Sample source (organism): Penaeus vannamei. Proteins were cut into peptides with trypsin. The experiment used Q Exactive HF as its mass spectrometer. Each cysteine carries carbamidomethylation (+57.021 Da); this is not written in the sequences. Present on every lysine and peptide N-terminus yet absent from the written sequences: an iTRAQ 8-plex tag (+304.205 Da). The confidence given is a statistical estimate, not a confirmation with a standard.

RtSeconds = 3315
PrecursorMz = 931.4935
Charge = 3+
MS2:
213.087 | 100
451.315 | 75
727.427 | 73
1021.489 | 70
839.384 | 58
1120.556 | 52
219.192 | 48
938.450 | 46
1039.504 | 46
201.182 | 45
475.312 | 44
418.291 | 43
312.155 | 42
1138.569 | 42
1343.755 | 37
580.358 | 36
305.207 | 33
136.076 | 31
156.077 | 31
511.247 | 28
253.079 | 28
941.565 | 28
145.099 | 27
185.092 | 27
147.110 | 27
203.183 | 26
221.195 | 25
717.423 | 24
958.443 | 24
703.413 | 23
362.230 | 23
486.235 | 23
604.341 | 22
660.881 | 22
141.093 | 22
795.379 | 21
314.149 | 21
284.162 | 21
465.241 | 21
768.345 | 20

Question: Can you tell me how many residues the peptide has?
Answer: Residues: 20.

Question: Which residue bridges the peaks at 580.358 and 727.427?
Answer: The gap equals 147.069 and corresponds to phenylalanine (F), which has a residue mass of 147.068.

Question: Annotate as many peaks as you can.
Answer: 451.315: y1 +K | 580.358: y2 +E | 727.427: y3 +F | 941.565: y5 +TL | 1343.755: y9 | 465.241: b1 +C | 768.345: b4 +SES | 839.384: b5 +A | 938.450: b6 +V | 1039.504: b7 +T | 1138.569: b8 +V | 1021.489: b7-H2O | 1120.556: b8-H2O | 185.092: int(PS) | 213.087: int(PD) | 284.162: int(VPS) | 312.155: int(VPD)

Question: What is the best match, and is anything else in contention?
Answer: {"CSESAVTVPDVPSFATLFEK": "99%"}